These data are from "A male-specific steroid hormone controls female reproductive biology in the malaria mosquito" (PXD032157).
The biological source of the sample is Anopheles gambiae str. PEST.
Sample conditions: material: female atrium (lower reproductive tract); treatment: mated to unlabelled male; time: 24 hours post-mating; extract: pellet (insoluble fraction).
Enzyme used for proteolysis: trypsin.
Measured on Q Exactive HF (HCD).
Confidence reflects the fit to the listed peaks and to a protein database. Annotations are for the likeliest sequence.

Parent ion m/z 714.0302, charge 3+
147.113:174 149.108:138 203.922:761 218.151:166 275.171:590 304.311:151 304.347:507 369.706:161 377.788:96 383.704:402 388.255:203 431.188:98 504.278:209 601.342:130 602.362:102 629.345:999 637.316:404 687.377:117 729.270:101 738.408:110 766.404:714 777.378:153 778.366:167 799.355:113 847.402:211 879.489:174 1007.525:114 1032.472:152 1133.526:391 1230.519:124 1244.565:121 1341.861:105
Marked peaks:
ion	m/z
b(5)	629.345
b(6)	766.404
y(3)	275.171
b(6)++	383.704
y(11)	1133.526
y(8)	847.402
b(8)++	504.278
y(4)	388.255
b(7)	879.489
y(1)	147.113
y(2)	218.151
y(12)-NH3	1244.565
y(7)	687.377
a(6)	738.408
Leading candidate: MREIVHLQTGQC[+57.0215]GNQIGAK 99%
Modifications: carbamidomethylation on C12 | Molecular formula: C88H150N30O28S2 | Monoisotopic mass: 2139.0677 Da | Bond coverage: 10 of 18 | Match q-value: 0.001 | Stretches of unproven order: M1-V5, T9-Q11, G13-Q15